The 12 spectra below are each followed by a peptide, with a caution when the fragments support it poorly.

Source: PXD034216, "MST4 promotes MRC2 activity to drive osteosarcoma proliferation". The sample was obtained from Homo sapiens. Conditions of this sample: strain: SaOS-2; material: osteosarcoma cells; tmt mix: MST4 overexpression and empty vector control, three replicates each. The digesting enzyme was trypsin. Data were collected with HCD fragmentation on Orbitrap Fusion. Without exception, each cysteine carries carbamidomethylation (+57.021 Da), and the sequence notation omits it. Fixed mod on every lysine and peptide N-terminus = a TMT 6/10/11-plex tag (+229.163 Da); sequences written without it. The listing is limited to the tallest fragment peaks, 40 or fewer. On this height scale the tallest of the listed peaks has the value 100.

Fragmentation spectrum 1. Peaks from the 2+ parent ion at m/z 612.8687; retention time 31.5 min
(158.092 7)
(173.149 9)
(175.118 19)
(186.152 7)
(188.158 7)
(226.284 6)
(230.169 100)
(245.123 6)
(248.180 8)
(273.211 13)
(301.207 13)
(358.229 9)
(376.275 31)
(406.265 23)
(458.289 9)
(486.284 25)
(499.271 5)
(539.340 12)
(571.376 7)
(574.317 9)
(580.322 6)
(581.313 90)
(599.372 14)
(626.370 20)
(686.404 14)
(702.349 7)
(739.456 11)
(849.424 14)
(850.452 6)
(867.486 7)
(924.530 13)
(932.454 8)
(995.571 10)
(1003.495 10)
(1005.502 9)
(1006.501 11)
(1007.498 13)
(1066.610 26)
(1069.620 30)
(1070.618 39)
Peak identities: 230.17 [intact tag], 273.21 [a1], 301.21 [b1], 358.23 [b2], 376.28 [y1], 458.29 [a3], 486.28 [b3], 539.34 [y2], 571.38 [a4], 599.37 [b4], 626.37 [y3], 686.40 [b5], 739.46 [y4], 924.53 [y6]
Peptide candidates:
* AGQLSYK [almost certain]
PTMs: only the fixed ones
Formula: C50[13C]8H95N11[15N]2O15
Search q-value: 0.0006
Precursor neutral mass: 1223.723 Da

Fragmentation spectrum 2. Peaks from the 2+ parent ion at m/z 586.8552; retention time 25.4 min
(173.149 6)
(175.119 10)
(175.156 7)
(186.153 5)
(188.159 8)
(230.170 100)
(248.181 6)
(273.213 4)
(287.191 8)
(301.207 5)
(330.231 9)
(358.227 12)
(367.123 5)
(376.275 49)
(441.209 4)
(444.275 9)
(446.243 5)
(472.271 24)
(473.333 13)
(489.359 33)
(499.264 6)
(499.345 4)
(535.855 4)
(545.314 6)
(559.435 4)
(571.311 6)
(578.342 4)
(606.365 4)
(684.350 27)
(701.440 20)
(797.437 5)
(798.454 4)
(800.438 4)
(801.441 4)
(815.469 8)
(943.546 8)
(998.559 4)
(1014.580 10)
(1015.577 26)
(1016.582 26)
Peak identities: 230.17 [intact tag], 287.19 [b1], 330.23 [a2], 358.23 [b2], 376.28 [y1], 444.28 [a3], 472.27 [b3], 489.36 [y2], 578.34 [prec-NH3^2+], 684.35 [b5], 701.44 [y4], 797.44 [b6], 798.45 [y5-NH3]
Peptide candidates:
* GANPDLK [almost certain]
PTMs: only the fixed ones
Formula: C46[13C]8H91N11[15N]2O15
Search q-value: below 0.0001
Precursor neutral mass: 1171.696 Da

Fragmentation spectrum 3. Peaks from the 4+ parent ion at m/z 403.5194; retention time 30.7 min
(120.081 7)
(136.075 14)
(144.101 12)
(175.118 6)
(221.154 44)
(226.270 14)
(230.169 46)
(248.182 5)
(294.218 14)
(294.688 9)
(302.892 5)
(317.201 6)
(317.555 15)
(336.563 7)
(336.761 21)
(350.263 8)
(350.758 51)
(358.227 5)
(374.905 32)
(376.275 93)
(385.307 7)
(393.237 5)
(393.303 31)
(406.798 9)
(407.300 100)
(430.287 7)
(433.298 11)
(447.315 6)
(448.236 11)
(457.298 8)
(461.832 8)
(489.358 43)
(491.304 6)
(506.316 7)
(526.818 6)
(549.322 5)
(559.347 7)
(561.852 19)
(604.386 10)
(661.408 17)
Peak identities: 230.17 [intact tag], 294.22 [b1^2+], 317.56 [b4^3+], 336.56 [b5^3+], 350.76 [b2^2+], 374.91 [b6^3+], 376.28 [y1], 407.30 [b3^2+], 489.36 [y2], 561.85 [b6^2+], 604.39 [y3], 661.41 [y4]
Peptide candidates:
* KLLHGDIK [almost certain]
PTMs: only the fixed ones
Formula: C66[13C]12H134N15[15N]3O17
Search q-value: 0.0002
Precursor neutral mass: 1610.048 Da

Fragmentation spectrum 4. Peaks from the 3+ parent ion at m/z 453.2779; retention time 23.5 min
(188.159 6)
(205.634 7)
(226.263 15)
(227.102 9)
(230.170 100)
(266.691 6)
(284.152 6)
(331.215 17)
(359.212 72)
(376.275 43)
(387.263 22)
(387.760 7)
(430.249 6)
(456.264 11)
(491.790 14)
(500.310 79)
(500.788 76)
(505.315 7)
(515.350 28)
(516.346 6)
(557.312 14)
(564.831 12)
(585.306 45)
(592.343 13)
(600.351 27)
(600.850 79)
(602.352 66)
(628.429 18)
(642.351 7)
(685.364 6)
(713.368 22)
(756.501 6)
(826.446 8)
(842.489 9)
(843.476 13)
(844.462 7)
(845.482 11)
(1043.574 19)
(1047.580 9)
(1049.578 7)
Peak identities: 227.10 [internal-PE], 230.17 [intact tag], 266.69 [y2^2+], 331.22 [a1], 359.21 [b1], 376.28 [y1], 387.26 [y4^2+], 456.26 [b2], 500.31 [y6^2+], 515.35 [y2-NH3], 557.31 [a3], 585.31 [b3], 628.43 [y3-NH3], 713.37 [b4], 826.45 [b5]
Peptide candidates:
* EPEQLRK [almost certain]
PTMs: only the fixed ones
Formula: C54[13C]8H106N14[15N]2O17
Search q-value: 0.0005
Precursor neutral mass: 1356.812 Da

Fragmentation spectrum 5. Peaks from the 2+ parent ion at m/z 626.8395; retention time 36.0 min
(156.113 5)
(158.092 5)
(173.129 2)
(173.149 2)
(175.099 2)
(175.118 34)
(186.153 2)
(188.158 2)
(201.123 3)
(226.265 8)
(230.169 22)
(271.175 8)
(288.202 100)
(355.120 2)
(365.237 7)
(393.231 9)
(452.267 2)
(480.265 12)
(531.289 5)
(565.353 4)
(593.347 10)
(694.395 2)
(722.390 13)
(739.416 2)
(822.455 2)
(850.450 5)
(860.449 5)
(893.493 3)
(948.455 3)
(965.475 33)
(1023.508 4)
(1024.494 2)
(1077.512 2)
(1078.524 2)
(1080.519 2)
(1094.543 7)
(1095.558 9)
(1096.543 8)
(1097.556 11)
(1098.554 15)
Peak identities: 158.09 [y1-NH3], 173.13 [internal-SL-CO], 175.12 [y1], 201.12 [internal-SL], 230.17 [intact tag], 271.18 [y2-NH3], 288.20 [y2], 365.24 [a1], 393.23 [b1], 452.27 [a2], 480.27 [b2], 531.29 [y4], 565.35 [a3], 593.35 [b3], 694.40 [a4], 722.39 [b4], 822.46 [a5], 850.45 [b5], 860.45 [y7], 948.46 [b6-NH3], 965.48 [b6]
Peptide candidates:
* YSLEQDIR [almost certain]
PTMs: only the fixed ones
Formula: C52[13C]4H90N13[15N]O18
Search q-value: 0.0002
Precursor neutral mass: 1251.664 Da

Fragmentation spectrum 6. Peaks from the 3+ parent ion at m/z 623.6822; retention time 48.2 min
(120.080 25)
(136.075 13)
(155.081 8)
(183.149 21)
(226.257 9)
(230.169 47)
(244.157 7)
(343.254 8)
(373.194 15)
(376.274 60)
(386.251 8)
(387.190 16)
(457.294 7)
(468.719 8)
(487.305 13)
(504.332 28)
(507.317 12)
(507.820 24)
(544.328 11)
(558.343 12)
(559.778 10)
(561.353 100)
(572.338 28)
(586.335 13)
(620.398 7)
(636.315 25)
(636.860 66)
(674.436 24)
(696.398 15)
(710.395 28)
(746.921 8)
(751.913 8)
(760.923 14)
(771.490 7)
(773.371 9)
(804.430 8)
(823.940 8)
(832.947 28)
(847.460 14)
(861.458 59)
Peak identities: 136.08 [immonium Y], 230.17 [intact tag], 376.27 [y1], 387.19 [b4^2+], 468.72 [b5^2+], 507.32 [y2], 559.78 [b7-H2O^2+], 620.40 [y3], 636.32 [b3], 746.92 [y10-H2O^2+], 773.37 [b4]
Peptide candidates:
* ENYHYVTILMK [almost certain]
PTMs: only the fixed ones
Formula: C81[13C]8H139N17[15N]2O22S
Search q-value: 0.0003
Precursor neutral mass: 1868.025 Da

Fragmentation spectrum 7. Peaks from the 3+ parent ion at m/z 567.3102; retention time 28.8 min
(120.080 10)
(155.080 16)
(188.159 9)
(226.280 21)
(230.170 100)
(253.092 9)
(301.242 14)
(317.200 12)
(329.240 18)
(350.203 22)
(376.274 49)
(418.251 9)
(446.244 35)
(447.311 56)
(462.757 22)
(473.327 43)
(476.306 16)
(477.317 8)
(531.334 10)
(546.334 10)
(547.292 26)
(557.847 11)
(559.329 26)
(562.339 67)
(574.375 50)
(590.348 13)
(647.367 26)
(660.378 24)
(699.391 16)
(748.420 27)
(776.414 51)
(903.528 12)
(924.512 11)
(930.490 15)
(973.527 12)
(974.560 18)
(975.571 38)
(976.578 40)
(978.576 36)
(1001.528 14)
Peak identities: 120.08 [immonium F], 155.08 [internal-PG], 230.17 [intact tag], 253.09 [internal-HD], 301.24 [a1], 329.24 [b1], 350.20 [y4^2+], 376.27 [y1], 447.31 [y2], 462.76 [y7^2+], 476.31 [b2], 562.34 [y3], 590.35 [b3], 647.37 [b4], 699.39 [y4], 748.42 [a5], 776.41 [b5], 924.51 [y7], 930.49 [b7], 973.53 [a8], 1001.53 [b8]
Peptide candidates:
* VFNGEPGAHDAK [almost certain]
PTMs: only the fixed ones
Formula: C70[13C]8H120N18[15N]2O22
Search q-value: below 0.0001
Precursor neutral mass: 1698.909 Da

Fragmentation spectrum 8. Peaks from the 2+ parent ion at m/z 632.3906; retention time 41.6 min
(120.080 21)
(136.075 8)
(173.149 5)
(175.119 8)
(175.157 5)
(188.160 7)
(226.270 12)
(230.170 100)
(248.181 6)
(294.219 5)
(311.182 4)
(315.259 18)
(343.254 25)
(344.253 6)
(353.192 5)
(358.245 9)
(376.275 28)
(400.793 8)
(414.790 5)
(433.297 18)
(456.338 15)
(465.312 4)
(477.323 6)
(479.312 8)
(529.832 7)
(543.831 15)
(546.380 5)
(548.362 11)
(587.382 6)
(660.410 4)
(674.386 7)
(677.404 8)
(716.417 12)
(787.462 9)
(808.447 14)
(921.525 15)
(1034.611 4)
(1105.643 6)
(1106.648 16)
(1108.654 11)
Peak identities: 230.17 [intact tag], 315.26 [a1], 343.25 [b1], 376.28 [y1], 456.34 [b2], 477.32 [y2], 548.36 [y3], 587.38 [b3], 677.40 [y4], 716.42 [b4], 787.46 [b5], 808.45 [y5], 921.53 [y6]
Peptide candidates:
* IIMEATK [almost certain]
PTMs: only the fixed ones
Formula: C51[13C]8H104N10[15N]2O15S
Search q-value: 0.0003
Precursor neutral mass: 1262.767 Da

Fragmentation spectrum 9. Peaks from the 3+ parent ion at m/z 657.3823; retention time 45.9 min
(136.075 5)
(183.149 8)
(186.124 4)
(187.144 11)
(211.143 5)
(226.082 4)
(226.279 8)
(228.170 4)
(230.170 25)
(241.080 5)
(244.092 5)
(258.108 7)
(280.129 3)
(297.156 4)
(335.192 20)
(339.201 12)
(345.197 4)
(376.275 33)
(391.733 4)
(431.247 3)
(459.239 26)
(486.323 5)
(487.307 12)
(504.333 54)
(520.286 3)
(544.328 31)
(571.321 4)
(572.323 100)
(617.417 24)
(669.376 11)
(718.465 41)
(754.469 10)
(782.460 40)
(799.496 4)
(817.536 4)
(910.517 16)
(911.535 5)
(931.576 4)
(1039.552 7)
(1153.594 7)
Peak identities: 183.15 [internal-LP-CO], 211.14 [internal-LP], 226.08 [internal-EN-H2O], 230.17 [intact tag], 244.09 [internal-EN], 258.11 [internal-QE], 339.20 [internal-PLQ], 345.20 [b1], 376.28 [y1], 431.25 [a2], 459.24 [b2], 486.32 [y2-H2O], 487.31 [y2-NH3], 504.33 [y2], 544.33 [a3], 572.32 [b3], 617.42 [y3], 669.38 [b4], 718.47 [y4], 754.47 [a5], 782.46 [b5], 817.54 [y5], 910.52 [b6], 931.58 [y6], 1039.55 [b7], 1153.59 [b8]
Peptide candidates:
* DNLPLQENVTIQK [almost certain]
PTMs: only the fixed ones
Formula: C81[13C]8H150N20[15N]2O27
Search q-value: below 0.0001
Precursor neutral mass: 1969.125 Da

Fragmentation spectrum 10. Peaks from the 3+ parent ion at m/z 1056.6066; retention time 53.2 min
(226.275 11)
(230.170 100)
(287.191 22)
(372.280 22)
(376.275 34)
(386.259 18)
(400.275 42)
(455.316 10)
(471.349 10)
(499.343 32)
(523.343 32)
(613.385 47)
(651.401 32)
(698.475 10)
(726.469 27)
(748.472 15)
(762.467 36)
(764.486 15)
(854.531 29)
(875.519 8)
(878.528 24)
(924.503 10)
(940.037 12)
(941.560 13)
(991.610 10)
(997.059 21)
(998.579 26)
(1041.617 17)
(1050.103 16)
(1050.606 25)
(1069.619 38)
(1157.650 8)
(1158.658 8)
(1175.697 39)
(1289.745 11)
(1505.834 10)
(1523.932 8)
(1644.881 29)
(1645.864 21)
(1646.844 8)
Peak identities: 230.17 [intact tag], 287.19 [b1], 372.28 [a2], 376.28 [y1], 400.28 [b2], 455.32 [internal-PK], 471.35 [a3], 499.34 [b3], 523.34 [y2], 613.39 [b4], 651.40 [y3], 698.48 [a5], 726.47 [b5], 762.47 [b11^2+], 764.49 [y4], 854.53 [b6], 875.52 [b13^2+], 878.53 [y5], 924.50 [internal-PKPEEN], 940.04 [b14^2+], 941.56 [b7], 991.61 [y6], 997.06 [b15^2+], 998.58 [b8], 1041.62 [a9], 1050.10 [y14^2+], 1050.61 [prec-H2O^3+], 1069.62 [b9], 1157.65 [y17^2+], 1175.70 [y8], 1289.75 [y9], 1523.93 [b11], 1644.88 [y12]
Peptide candidates:
* GLVNLQSGAPKPEENPSLNIQFK [almost certain]
PTMs: only the fixed ones
Formula: C134[13C]12H238N33[15N]3O41
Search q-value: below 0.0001
Precursor neutral mass: 3166.798 Da

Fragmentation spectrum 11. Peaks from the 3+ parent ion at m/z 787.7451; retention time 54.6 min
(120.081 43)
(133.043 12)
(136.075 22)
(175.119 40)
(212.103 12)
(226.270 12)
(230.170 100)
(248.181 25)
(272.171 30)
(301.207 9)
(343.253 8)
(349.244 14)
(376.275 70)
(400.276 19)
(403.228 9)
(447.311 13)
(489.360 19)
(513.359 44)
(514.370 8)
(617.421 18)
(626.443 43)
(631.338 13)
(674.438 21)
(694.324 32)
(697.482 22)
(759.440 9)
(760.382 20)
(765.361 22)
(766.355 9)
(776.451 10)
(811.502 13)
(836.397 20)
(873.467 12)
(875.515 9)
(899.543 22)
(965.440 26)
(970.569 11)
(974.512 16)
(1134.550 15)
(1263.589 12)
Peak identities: 133.04 [immonium C(cam)], 175.12 [y1], 230.17 [intact tag], 301.21 [b1], 400.28 [b2], 403.23 [y3], 513.36 [b3], 626.44 [b4], 631.34 [y5], 697.48 [b5], 760.38 [y6], 873.47 [y7], 899.54 [b7], 970.57 [b8], 974.51 [y8], 1134.55 [y9], 1263.59 [y10]
Peptide candidates:
* AVLLASDAQECTLEEVVER [almost certain]
PTMs: only the fixed ones
Formula: C97[13C]4H170N25[15N]O36S
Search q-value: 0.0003
Precursor neutral mass: 2360.213 Da

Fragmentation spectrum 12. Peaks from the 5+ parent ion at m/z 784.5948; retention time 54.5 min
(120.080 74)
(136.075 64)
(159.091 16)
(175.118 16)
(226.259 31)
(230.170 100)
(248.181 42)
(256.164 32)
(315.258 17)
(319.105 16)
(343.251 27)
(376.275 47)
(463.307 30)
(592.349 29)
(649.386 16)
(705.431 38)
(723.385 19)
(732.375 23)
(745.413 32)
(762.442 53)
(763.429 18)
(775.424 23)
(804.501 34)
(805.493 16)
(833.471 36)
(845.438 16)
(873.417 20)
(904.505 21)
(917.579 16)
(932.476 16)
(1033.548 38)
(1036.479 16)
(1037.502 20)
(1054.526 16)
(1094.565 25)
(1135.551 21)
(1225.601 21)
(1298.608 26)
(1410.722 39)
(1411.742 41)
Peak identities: 136.08 [immonium Y], 175.12 [y1], 230.17 [intact tag], 833.47 [b7], 904.51 [b8], 1033.55 [b9]
Peptide candidates:
* VVYGGGAAEISCALAVSQEADKCPTLEQYAM[Oxidation]R [about even]
Precursor neutral mass: 3917.938 Da